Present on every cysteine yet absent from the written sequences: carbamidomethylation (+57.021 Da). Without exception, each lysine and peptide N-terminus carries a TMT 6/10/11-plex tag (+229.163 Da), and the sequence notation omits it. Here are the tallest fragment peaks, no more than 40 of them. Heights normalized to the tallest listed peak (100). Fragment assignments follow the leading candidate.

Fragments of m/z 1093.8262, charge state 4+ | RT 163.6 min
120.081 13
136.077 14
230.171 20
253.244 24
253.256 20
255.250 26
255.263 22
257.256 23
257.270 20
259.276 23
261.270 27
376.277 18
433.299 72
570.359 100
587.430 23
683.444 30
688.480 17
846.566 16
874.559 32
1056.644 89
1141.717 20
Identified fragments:
  376.28 y1 +K
  433.30 y2 +G
  570.36 y3 +H
  683.44 y4 +L
  1056.64 y7 +PYL
  587.43 b1 +K
  688.48 b2 +T
  874.56 b3 +W
  1141.72 b6 +PVA
  846.57 a3
  120.08 imm(F)
  136.08 imm(Y)
  230.17 cleaved tag
Possible peptides:
1) KTWPVALGTGFGLGMGYSNCQNDFQQPYLLHGK, 90%
Modified residues: only the fixed ones
Calculated mass: 4371.2541 Da
Mass error: +4.9 ppm
Share of listed intensity explained: 72%
Residues whose order the peaks leave open: P4-A6, L7-Q26, P27-L29

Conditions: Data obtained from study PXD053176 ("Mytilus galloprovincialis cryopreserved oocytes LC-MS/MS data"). Species sampled: Mytilus galloprovincialis. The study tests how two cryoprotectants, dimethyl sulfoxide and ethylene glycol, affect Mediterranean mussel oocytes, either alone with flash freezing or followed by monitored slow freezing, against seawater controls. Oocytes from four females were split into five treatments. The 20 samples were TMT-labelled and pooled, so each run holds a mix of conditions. Sample details: material: oocytes; multiplexed conditions: seawater control, DMSO 1.5 M, ethylene glycol 1.5 M, each cryoprotectant with flash freezing or monitored slow freezing; fraction: 8. Proteins were subjected to digestion with trypsin. Data were collected on LTQ Orbitrap Elite.